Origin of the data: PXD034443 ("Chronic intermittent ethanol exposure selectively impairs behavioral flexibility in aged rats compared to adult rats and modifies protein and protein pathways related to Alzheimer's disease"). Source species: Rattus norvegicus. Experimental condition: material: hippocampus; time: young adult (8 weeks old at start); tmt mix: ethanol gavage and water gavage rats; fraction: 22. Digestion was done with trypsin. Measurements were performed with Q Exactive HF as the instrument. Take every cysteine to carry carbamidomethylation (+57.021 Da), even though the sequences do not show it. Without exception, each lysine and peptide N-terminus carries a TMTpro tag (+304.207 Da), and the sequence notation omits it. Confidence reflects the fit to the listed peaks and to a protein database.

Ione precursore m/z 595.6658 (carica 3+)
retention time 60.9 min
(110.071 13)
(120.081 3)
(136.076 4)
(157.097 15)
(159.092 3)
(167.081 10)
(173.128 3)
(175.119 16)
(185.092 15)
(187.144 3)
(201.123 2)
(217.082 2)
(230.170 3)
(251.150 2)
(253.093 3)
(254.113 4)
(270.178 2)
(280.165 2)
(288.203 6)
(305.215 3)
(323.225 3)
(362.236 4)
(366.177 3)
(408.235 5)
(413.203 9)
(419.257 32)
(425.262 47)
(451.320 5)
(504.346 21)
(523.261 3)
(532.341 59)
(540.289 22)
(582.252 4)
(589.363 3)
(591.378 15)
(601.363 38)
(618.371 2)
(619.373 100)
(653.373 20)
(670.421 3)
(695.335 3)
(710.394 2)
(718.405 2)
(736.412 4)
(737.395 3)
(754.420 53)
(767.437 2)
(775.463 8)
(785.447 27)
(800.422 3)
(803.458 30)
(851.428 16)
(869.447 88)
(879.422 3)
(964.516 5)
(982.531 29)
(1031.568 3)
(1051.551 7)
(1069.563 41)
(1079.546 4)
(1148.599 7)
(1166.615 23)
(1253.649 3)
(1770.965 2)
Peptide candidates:
  GGLSPSIDTLDHIR (confident)
Modified residues: only the fixed ones
Molecular formula: C71[13C]7H130N20[15N]2O25
Precursor error: +0.2 ppm
Bonds covered: 13 of 13
Peptide ends: one end was not made by the enzyme
Residues the ladder does not order: none
Ion assignments:
(110.071 13) immonium H
(120.081 3) none
(136.076 4) none
(157.097 15) int. SP-CO
(159.092 3) none
(167.081 10) int. SP-H2O
(173.128 3) int. LS-CO
(175.119 16) y1+
(185.092 15) int. SP
(187.144 3) none
(201.123 2) int. LS
(217.082 2) int. DT
(230.170 3) none
(251.150 2) int. HI
(253.093 3) int. DH
(254.113 4) none
(270.178 2) none
(280.165 2) none
(288.203 6) y2+
(305.215 3) whole tag
(323.225 3) none
(362.236 4) b1+
(366.177 3) int. LDH
(408.235 5) y3-NH3+
(413.203 9) int. PSID
(419.257 32) b2+
(425.262 47) y3+
(451.320 5) none
(504.346 21) a3+
(523.261 3) y4-NH3+
(532.341 59) b3+
(540.289 22) y4+
(582.252 4) none
(589.363 3) none
(591.378 15) a4+
(601.363 38) b4-H2O+
(618.371 2) none
(619.373 100) b4+
(653.373 20) y5+
(670.421 3) none
(695.335 3) none
(710.394 2) none
(718.405 2) none
(736.412 4) y6-H2O+
(737.395 3) y6-NH3+
(754.420 53) y6+
(767.437 2) none
(775.463 8) a6+
(785.447 27) b6-H2O+
(800.422 3) none
(803.458 30) b6+
(851.428 16) y7-H2O+
(869.447 88) y7+
(879.422 3) none
(964.516 5) y8-H2O+
(982.531 29) y8+
(1031.568 3) b8+
(1051.551 7) y9-H2O+
(1069.563 41) y9+
(1079.546 4) none
(1148.599 7) y10-H2O+
(1166.615 23) y10+
(1253.649 3) y11+
(1770.965 2) none